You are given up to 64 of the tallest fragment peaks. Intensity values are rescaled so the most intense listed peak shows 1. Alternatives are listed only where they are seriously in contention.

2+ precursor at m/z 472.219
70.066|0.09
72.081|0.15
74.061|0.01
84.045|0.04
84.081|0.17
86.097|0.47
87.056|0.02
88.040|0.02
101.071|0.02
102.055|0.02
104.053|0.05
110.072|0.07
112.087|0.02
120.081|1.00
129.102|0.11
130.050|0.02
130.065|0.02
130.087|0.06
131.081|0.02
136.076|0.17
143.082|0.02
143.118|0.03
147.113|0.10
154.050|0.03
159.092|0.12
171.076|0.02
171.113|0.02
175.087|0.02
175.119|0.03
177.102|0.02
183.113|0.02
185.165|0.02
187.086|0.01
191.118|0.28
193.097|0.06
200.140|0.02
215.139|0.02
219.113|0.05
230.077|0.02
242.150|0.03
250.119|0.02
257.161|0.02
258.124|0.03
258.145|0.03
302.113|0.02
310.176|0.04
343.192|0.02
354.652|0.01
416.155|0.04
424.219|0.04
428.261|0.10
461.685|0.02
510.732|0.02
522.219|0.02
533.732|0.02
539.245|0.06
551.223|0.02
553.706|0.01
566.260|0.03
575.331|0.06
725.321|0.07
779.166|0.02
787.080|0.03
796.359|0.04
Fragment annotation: 84.081 immonium K-17, 87.056 immonium N, 88.040 immonium D, 120.081 immonium F, 129.102 y1-18, 130.087 y1-17, 136.076 immonium Y, 147.113 y1, 159.092 immonium W, 191.118 a2, 219.113 b2, 230.077 int DN, 258.124 int AW, 302.113 int WD, 310.176 y2, 354.652 y5-17(2+), 416.155 int WDN, 424.219 y3, 522.219 y4-17, 539.245 y4, 725.321 y5, 796.359 y6
Peptide candidates:
- FAWDNYK | very strong
Molecular formula: C46H58N10O12
Backbone bonds with an ion: 6 of 6

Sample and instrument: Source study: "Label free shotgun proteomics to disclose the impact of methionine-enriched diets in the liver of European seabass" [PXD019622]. The origin of the sample is Dicentrarchus labrax. Recorded for this sample: material: liver; time: 85 days of feeding. Digestion of the proteins employed trypsin. Spectrometer: Q Exactive.